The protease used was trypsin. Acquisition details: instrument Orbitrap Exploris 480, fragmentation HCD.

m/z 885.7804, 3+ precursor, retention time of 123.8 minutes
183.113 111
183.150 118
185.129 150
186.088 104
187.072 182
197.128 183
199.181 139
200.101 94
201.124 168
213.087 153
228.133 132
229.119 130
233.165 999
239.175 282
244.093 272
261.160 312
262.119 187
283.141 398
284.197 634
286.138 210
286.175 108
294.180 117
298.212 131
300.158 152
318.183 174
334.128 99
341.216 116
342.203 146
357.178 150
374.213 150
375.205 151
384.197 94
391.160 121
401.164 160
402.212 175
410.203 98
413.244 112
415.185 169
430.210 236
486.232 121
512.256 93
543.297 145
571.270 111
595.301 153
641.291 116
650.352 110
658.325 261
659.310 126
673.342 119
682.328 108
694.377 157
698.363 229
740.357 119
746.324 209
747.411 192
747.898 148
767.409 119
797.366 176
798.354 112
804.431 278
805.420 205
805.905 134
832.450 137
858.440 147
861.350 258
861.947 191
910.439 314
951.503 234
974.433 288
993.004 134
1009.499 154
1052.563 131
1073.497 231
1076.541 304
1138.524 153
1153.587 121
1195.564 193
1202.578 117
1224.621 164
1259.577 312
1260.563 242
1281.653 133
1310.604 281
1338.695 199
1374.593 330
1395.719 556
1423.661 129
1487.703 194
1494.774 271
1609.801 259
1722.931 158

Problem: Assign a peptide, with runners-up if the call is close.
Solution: LFGGEPANFLDVGGGATTEKVTEAFK
ID confidence: 99%

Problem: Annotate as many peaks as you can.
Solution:
| m/z | ion |
|---|---|
| 183.11 | y3^2 |
| 186.09 | int GGA |
| 233.17 | a2 |
| 244.09 | int GGE |
| 261.16 | b2 |
| 262.12 | int FGG |
| 283.14 | int PAN |
| 294.18 | y2 |
| 318.18 | b3 |
| 375.21 | b4 |
| 391.16 | int FGGE |
| 430.21 | int PANF |
| 486.23 | b5-18 |
| 543.30 | int PANFL |
| 595.30 | y5 |
| 694.38 | y6 |
| 698.36 | y14^2 |
| 747.90 | y15^2 |
| 805.42 | y16^2 |
| 861.95 | y17^2 |
| 951.50 | y8 |
| 1052.56 | y9 |
| 1076.54 | y21^2 |
| 1281.65 | y12 |
| 1338.70 | y13 |
| 1395.72 | y14 |
| 1494.77 | y15 |
| 1609.80 | y16 |